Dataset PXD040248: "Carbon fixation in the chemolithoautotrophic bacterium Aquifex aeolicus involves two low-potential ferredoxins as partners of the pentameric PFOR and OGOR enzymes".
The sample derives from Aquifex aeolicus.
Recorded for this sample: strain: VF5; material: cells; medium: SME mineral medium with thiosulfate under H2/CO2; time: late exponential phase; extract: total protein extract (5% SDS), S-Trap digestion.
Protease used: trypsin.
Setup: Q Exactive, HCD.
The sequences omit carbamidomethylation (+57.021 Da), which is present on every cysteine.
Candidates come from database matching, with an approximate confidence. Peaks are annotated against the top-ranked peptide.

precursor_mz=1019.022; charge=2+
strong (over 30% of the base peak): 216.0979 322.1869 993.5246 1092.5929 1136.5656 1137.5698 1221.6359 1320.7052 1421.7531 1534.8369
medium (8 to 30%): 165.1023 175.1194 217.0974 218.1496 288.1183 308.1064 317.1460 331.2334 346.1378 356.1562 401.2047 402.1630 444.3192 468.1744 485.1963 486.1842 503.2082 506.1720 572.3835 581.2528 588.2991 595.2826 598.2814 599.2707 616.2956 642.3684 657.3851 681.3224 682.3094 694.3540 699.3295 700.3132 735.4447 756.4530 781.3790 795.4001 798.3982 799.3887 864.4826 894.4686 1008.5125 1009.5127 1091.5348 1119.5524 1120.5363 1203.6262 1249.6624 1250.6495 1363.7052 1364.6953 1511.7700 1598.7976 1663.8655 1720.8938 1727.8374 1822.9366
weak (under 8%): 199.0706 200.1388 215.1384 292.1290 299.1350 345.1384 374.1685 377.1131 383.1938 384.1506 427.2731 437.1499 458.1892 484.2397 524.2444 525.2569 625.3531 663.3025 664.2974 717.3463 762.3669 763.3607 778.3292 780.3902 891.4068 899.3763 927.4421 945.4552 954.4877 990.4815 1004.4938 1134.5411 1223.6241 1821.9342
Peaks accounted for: y2 at 218.1496, y3 at 331.2334, y4 at 444.3192, y5 at 572.3835, y6 at 735.4447, y7 at 864.4826, y8 at 993.5246, y9 at 1092.5929, y10 at 1221.6359, y11 at 1320.7052, y12 at 1421.7531, y13 at 1534.8369, y14 at 1663.8655, y15 at 1720.8938, y16 at 1821.9342, b2 at 216.0979, b3 at 317.1460, b4 at 374.1685, b5 at 503.2082, b6 at 616.2956, b7 at 717.3463, b9 at 945.4552, y2-18 at 200.1388, y10-18 at 1203.6262, b2-17 at 199.0706, b3-18 at 299.1350, b4-18 at 356.1562, b5-18 at 485.1963, b5-17 at 486.1842, b6-18 at 598.2814, b6-17 at 599.2707, b7-18 at 699.3295, b7-17 at 700.3132, b8-18 at 798.3982, b8-17 at 799.3887, b9-18 at 927.4421, a6 at 588.2991, int LT at 215.1384, int TGE at 288.1183, int YQ at 292.1290, int TGEL at 401.2047, int NTGE at 402.1630, y16 iso1 at 1822.9366
Call: TNTGELTVEVEEYQLLAK (almost certain)
Modified residues: none
Chemical formula: C89H145N21O33
Theoretical neutral mass: 2036.0314 Da
Bond coverage: 15 of 17
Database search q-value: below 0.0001
Protein match: Lysine--tRNA ligase (lysS, O67258)
Protein's organism: Aquifex aeolicus
Residues whose order the peaks leave open: T1-N2, A17-K18
Likely also present: FCESFNIQNVTVASDFR, charge 2, m/z 1017.47; its peaks: y1 at 175.1194, b2 at 308.1064, y2 at 322.1869, b3 at 437.1499, y4 at 524.2444, y5 at 595.2826, y6 at 694.3540, y7 at 795.4001, y8 at 894.4686, y9 at 1008.5125, y10 at 1136.5656, y11 at 1249.6624, y12 at 1363.7052